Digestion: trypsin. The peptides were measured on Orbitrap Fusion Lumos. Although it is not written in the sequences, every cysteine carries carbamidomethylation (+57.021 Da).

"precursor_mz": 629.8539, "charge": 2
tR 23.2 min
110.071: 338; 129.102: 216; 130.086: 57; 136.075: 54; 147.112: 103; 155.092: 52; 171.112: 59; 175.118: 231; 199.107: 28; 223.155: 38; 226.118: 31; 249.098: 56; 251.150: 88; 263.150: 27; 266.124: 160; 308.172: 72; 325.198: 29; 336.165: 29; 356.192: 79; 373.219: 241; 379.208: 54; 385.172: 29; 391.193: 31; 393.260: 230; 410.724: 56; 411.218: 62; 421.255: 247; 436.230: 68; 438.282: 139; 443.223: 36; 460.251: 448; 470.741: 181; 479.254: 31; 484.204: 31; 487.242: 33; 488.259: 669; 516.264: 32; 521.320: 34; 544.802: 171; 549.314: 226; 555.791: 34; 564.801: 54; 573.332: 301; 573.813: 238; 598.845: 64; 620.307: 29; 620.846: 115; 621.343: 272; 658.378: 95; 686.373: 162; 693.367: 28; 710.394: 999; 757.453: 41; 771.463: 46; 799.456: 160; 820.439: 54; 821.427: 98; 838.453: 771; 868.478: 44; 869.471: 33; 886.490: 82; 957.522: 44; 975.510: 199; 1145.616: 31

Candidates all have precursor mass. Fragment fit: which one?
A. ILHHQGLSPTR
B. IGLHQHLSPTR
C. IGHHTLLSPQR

Answer: B
Matches among the b and y ions: 8 for A, 16 for B and 5 for C.

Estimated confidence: 99%
Ions assigned:
175.118 → y1+
373.219 → y3+
460.251 → y4+
573.332 → y5+
710.394 → y6+
838.453 → y7+
975.510 → y8+
488.259 → y8++
544.802 → y9++
1145.616 → y10+
171.112 → b2+
421.255 → b4+
549.314 → b5+
686.373 → b6+
799.456 → b7+
886.490 → b8+
356.192 → y3-NH3+
443.223 → y4-NH3+
693.367 → y6-NH3+
820.439 → y7-H2O+
821.427 → y7-NH3+
410.724 → y7-H2O++
411.218 → y7-NH3++
479.254 → y8-H2O++
564.801 → y10-NH3++
868.478 → b8-H2O+
393.260 → a4+
521.320 → a5+
658.378 → a6+
771.463 → a7+
620.846 → precursor-H2O++
621.343 → precursor-NH3++
199.107 → int(PT)
223.155 → int(LH-CO)
251.150 → int(LH)
266.124 → int(HQ)
308.172 → int(GLH)
379.208 → int(LHQ)
436.230 → int(GLHQ)
516.264 → int(LHQH)
110.071 → Imm-H